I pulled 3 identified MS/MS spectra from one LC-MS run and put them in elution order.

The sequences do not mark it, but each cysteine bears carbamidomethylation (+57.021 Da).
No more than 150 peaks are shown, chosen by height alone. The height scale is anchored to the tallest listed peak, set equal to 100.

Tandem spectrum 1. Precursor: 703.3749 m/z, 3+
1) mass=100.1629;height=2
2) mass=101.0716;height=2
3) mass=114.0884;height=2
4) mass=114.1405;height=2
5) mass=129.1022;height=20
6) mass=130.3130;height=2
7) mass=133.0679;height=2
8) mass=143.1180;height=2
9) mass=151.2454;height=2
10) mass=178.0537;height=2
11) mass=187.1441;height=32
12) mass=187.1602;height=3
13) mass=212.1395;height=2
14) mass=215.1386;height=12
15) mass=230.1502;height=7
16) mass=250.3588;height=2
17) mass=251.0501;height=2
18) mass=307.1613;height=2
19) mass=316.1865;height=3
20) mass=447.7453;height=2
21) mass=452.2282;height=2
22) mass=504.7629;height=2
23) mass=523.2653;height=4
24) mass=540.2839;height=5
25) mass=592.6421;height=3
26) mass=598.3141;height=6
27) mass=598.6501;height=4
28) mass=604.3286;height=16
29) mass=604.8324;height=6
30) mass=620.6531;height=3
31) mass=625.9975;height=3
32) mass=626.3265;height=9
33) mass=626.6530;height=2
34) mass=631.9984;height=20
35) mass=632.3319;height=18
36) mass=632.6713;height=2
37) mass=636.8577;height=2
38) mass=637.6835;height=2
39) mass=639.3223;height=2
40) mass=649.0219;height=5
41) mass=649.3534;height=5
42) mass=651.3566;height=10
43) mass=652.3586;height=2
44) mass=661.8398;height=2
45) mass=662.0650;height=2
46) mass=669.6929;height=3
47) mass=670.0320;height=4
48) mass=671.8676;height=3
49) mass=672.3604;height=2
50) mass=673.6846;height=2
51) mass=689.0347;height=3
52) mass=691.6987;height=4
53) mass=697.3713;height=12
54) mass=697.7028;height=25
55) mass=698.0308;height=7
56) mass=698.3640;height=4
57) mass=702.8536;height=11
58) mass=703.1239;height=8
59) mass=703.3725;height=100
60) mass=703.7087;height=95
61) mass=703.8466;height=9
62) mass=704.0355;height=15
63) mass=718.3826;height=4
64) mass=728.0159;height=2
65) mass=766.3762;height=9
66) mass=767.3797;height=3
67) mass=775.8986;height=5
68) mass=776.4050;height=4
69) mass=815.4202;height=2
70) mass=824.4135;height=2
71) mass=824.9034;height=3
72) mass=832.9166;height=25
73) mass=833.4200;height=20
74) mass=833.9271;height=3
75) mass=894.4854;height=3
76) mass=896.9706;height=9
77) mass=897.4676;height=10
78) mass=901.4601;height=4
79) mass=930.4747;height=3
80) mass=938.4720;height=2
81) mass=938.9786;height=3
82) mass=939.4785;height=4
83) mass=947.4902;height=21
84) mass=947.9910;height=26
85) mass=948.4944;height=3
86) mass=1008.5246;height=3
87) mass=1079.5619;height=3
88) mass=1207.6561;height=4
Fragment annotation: 187.14: a2, 212.14: int. TK-H2O, 215.14: b2, 230.15: int. TK, 316.19: b3, 447.75: y7(2+), 452.23: y3, 504.76: y8(2+), 523.27: y4, 540.28: y9(2+), 598.31: y15(3+), 598.65: y15(3+) 13C, 604.33: y10(2+), 604.83: y10(2+) 13C, 632.00: y16(3+), 632.33: y16(3+) 13C, 632.67: y16(3+) 13C2, 651.36: y5, 652.36: y5 13C, 661.84: y11(2+), 669.69: y17(3+), 670.03: y17(3+) 13C, 671.87: b12(2+), 697.37: parent-H2O(3+), 697.70: parent-NH3(3+), 698.03: parent-NH3(3+) 13C, 698.36: parent-NH3(3+) 13C2, 703.37: parent(3+), 703.71: parent(3+) 13C, 718.38: y12(2+), 766.38: y6, 767.38: y6 13C, 775.90: y13(2+), 776.41: y13(2+) 13C, 824.41: y14-NH3(2+), 832.92: y14(2+), 833.42: y14(2+) 13C, 833.93: y14(2+) 13C2, 894.49: y7, 896.97: y15(2+), 897.47: y15(2+) 13C, 901.46: b8, 938.47: y16-H2O(2+), 938.98: y16-NH3(2+), 939.48: y16-NH3(2+) 13C, 947.49: y16(2+), 947.99: y16(2+) 13C, 948.49: y16(2+) 13C2, 1008.52: y8, 1079.56: y9, 1207.66: y10
Peptide call: TLTKNDLDKANKDKANRY
Probability correct: 99%
Modifications: none
Intensity explained: 80%
Bonds covered: 15 of 17
Measured neutral mass: 2107.103 Da

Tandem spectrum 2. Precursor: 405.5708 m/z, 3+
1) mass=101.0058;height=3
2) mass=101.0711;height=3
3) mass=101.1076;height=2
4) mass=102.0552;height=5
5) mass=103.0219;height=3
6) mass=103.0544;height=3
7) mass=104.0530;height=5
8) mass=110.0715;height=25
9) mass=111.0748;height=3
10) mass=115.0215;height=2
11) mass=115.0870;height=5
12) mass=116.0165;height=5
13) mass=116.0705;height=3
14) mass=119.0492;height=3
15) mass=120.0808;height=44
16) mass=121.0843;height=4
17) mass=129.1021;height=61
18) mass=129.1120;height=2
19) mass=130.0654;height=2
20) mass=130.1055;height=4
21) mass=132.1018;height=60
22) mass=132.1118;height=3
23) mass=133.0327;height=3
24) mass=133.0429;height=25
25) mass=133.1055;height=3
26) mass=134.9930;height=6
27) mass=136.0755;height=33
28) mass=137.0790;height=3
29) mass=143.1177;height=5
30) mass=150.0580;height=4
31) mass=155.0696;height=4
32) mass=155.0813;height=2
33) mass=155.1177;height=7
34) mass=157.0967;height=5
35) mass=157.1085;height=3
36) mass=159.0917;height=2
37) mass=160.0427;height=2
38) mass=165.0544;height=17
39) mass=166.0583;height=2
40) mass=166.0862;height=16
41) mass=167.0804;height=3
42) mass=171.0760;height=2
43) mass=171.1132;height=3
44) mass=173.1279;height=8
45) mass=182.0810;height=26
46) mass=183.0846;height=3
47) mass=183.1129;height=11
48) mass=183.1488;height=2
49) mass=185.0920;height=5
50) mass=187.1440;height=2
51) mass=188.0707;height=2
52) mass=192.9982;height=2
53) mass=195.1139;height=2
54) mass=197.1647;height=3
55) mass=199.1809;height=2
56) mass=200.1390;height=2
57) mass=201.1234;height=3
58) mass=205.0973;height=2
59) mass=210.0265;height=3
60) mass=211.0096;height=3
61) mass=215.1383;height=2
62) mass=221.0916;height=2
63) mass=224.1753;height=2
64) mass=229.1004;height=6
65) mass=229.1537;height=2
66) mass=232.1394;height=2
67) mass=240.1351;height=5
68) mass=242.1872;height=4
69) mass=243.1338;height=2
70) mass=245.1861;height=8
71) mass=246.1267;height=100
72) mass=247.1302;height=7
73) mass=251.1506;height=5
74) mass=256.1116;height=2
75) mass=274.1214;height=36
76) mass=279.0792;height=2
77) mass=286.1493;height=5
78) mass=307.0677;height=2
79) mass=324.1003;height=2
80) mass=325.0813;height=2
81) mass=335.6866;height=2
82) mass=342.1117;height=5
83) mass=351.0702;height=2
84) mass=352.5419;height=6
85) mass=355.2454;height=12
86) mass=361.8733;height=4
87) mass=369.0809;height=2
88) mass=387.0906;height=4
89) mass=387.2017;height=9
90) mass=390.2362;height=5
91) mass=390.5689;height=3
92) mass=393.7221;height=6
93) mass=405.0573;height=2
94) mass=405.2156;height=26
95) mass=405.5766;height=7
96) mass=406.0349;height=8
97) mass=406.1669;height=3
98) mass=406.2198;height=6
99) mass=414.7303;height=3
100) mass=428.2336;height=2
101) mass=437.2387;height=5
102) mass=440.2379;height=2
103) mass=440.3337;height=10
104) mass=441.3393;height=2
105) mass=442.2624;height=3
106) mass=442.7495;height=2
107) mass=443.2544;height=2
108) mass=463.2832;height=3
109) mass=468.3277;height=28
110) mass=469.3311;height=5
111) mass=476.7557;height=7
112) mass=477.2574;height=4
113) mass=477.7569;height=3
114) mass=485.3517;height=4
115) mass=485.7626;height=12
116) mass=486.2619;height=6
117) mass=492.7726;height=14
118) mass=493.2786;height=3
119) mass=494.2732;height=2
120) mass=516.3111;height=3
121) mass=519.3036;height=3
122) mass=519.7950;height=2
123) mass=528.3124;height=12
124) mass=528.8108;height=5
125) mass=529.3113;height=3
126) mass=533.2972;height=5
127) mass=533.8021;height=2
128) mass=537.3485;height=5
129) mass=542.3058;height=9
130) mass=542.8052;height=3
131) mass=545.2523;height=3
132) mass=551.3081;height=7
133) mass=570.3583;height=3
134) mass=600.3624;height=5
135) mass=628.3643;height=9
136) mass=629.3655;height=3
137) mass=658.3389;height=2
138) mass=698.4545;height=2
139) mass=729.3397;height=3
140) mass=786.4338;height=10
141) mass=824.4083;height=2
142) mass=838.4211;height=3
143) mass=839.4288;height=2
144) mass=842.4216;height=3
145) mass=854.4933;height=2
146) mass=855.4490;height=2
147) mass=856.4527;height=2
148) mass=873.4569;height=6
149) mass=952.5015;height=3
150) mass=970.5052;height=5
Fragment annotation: 101.11: a1, 102.06: imm(E), 132.10: y1, 224.18: b2-H2O, 242.19: b2, 245.19: y2, 393.72: b7(2+), 442.26: b4, 476.76: b9-H2O(2+), 477.26: b9-H2O(2+) 13C, 477.76: b9-H2O(2+) 13C2, 485.76: b9(2+), 486.26: b9(2+) 13C, 533.30: b10-H2O(2+), 533.80: b10-H2O(2+) 13C, 542.31: b10(2+), 542.81: b10(2+) 13C, 570.36: b5, 786.43: b7, 952.50: b9-H2O, 970.51: b9
Peptide call: KLEAKTDPSIL
Probability correct: 98%
Modifications: none
Intensity explained: 15%
Bonds covered: 6 of 10
Measured neutral mass: 1213.691 Da

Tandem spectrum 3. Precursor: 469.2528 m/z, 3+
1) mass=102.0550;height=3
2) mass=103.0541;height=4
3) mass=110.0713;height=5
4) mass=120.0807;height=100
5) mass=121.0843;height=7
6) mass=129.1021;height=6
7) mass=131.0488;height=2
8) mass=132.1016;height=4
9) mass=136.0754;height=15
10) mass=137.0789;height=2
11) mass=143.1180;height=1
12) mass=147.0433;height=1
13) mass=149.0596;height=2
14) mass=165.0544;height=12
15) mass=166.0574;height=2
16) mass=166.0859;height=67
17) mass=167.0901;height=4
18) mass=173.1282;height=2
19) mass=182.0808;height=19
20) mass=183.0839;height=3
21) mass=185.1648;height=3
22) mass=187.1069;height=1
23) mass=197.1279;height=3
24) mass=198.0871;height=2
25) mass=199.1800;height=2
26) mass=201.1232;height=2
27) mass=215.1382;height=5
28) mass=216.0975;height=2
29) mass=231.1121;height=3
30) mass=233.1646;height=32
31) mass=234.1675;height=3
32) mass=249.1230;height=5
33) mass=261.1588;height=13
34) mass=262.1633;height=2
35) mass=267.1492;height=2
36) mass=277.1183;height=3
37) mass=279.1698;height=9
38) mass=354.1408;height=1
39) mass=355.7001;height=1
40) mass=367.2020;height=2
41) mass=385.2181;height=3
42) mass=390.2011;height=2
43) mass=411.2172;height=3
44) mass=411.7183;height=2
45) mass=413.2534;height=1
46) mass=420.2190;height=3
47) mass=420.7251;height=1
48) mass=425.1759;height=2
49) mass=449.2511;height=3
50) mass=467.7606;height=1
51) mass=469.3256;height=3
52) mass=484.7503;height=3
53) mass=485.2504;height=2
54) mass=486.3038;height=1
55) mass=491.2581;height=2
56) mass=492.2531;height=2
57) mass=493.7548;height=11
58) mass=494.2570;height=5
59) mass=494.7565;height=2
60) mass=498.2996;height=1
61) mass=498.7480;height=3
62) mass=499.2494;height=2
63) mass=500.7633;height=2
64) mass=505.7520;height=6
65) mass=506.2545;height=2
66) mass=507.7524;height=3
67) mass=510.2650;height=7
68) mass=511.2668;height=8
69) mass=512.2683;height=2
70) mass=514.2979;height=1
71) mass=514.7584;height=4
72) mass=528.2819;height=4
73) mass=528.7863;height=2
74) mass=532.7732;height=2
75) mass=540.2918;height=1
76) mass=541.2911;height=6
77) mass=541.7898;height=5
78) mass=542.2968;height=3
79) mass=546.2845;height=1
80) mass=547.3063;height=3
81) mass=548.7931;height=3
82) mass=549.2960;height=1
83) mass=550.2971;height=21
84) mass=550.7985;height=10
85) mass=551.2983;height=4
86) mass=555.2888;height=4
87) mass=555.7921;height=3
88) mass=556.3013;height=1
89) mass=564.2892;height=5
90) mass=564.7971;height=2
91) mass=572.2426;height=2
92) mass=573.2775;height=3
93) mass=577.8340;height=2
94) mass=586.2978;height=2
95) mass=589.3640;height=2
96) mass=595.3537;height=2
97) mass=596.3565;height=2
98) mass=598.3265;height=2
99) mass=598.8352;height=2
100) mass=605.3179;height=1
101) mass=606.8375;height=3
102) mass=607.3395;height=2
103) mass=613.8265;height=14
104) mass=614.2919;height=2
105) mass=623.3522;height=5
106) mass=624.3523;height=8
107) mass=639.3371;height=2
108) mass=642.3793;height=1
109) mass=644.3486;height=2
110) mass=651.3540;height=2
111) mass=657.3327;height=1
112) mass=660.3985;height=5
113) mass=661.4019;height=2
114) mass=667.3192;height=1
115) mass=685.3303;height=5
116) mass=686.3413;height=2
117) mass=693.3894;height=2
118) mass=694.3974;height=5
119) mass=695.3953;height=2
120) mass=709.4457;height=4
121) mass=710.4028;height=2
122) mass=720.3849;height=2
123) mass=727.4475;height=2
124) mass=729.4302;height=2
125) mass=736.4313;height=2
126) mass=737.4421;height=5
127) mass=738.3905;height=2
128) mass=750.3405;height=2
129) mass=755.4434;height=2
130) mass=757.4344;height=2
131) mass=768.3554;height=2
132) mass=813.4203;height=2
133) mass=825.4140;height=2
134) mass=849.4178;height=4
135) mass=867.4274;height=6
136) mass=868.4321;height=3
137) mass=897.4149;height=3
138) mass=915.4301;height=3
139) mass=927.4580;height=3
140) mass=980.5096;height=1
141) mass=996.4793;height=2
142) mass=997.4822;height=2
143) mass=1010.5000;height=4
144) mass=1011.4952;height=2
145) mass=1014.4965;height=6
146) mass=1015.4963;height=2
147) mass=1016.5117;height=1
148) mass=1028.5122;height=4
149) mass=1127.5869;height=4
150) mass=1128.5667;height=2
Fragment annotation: 102.06: imm(E), 110.07: imm(H), 120.08: imm(F), 121.08: imm(F) 13C, 166.09: y1, 167.09: y1 13C, 173.13: int. TV-CO, 198.09: int. GGT-H2O, 201.12: int. TV, 216.10: int. GGT, 233.16: a2, 234.17: a2 13C, 249.12: int. FE-CO, 261.16: b2, 262.16: b2 13C, 277.12: int. FE, 279.17: y2, 354.14: int. ESH, 390.20: b3, 425.18: int. ESHA, 505.75: b10-H2O(2+), 506.25: b10-H2O(2+) 13C, 514.76: b10(2+), 555.29: b11-H2O(2+), 555.79: b11-H2O(2+) 13C, 564.29: b11(2+), 586.30: a5, 614.29: b5, 657.33: a6, 667.32: b6-H2O, 685.33: b6, 813.42: b7, 927.46: b9, 1010.50: b10-H2O, 1011.50: b10-H2O 13C, 1028.51: b10, 1127.59: b11, 1128.57: y11-NH3
Peptide call: IFESHAKGGTVLF
Probability correct: 99%
Modifications: none
Intensity explained: 46%
Bonds covered: 9 of 12
Measured neutral mass: 1404.737 Da

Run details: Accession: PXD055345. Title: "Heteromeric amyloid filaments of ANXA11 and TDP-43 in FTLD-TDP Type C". The sample was prepared from Homo sapiens. Recorded for this sample: material: prefrontal cortex, sarkosyl-insoluble filament extract; clinical group: FTLD-TDP type C; extract: sarkosyl-insoluble, chymotrypsin digest; fraction: 2. The proteins had been digested by chymotrypsin. MS2 spectra: HCD, acquired on Q Exactive Plus.